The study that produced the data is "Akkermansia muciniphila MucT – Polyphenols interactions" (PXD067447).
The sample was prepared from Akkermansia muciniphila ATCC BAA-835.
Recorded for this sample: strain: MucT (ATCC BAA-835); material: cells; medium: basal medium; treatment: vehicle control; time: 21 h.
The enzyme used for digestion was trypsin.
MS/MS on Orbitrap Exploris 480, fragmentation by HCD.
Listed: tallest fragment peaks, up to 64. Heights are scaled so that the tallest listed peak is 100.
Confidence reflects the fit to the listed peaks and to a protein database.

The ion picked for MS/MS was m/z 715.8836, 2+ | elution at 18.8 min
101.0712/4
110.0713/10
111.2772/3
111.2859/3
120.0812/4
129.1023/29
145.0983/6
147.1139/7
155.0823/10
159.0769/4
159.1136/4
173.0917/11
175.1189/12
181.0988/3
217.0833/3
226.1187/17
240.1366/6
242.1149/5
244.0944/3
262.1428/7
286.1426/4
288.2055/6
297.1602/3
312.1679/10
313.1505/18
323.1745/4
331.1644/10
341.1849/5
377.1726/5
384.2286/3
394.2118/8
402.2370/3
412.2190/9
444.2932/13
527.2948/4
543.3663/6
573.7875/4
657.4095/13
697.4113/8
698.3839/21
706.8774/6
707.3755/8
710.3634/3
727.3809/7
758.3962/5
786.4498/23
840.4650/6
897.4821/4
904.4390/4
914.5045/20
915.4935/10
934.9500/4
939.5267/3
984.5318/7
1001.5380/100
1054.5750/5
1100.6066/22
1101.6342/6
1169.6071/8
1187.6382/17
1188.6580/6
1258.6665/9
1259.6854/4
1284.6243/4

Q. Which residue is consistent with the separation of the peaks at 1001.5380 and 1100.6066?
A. That is a gap of 99.0686, so it matches valine (V) (residue mass 99.0684).

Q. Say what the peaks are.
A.
  175.1189 y1
  288.2055 y2
  444.2932 y4
  543.3663 y5
  657.4095 y6
  786.4498 y7
  914.5045 y8
  1001.5380 y9
  1100.6066 y10
  1187.6382 y11
  1258.6665 y12
  173.0917 b2
  331.1644 b4
  897.4821 y8-NH3
  155.0823 b2-H2O
  226.1187 b3-H2O
  313.1505 b4-H2O
  412.2190 b5-H2O
  145.0983 a2
  706.8774 parent-H2O++
  707.3755 parent-NH3++
  159.0769 int AS
  244.0944 int EN
  101.0712 imm Q

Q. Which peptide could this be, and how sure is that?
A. ATASVSQENVGVIR (99%)

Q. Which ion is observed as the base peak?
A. The ion observed at m/z 1001.5380 is y9. It represents the last 9 residues (SQENVGVIR), charge 1+.

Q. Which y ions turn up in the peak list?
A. y1, y2, y4, y5, y6, y7, y8, y9, y10, y11 and y12.